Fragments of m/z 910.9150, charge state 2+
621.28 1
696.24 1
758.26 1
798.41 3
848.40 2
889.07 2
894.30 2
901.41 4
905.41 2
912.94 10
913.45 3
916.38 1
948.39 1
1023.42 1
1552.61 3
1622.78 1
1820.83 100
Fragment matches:
621.28 y5
1023.42 y9
798.41 b7
948.39 y8-H2O
1820.83 prec
Call: RVIENADGSEEETDTR
Posterior probability: 60%
Lower-ranked matches: none

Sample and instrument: The origin of the sample is Homo sapiens. Proteins were digested with trypsin. Instrument of acquisition: timsTOF Pro. Peaks come from MaxQuant's processed lists, in which most multiply charged fragments are given as 1+.